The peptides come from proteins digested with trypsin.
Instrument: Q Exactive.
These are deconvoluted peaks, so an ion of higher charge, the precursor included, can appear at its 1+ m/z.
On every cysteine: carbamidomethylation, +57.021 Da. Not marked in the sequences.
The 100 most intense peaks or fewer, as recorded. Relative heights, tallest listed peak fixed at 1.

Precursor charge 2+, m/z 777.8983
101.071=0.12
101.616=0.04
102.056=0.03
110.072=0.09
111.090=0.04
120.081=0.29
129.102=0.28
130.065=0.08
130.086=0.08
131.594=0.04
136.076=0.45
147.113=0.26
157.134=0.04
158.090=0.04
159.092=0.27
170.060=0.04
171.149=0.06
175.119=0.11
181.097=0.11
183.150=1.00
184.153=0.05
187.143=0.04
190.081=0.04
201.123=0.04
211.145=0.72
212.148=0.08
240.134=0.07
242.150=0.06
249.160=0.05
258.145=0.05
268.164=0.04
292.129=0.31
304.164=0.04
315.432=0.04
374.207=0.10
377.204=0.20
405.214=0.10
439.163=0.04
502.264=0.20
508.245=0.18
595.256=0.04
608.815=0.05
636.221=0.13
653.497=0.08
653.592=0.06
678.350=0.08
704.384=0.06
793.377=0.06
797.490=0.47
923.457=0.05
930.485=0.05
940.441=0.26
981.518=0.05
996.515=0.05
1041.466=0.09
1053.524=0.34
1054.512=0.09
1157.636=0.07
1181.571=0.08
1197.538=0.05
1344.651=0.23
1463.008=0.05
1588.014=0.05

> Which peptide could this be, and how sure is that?
1. PIYQIFDAVMTEK: 99%

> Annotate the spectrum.
imm Q = 101.071, imm E = 102.056, imm F = 120.081, y(1)-H2O = 129.102, y(1)-NH3 = 130.086, imm Y = 136.076, y(1) = 147.113, a(2) = 183.150, a(2)+i = 184.153, b(2) = 211.145, b(2)+i = 212.148, int QI = 242.150, y(2)-H2O = 258.145, int YQ = 292.129, b(3) = 374.207, y(3) = 377.204, int IYQ = 405.214, b(4) = 502.264, y(4) = 508.245, y(6) = 678.350, y(7) = 793.377, y(8) = 940.441, y(9) = 1053.524, y(11) = 1344.651

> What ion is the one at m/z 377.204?
The peak at m/z 377.204 is y(3): the last 3 residues (TEK), charge 1+.

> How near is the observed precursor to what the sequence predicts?
The computed m/z is 777.8973; the error is therefore +1.3 ppm.

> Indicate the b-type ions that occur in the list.
b2, b3 and b4.

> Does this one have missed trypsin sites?
The peptide contains none.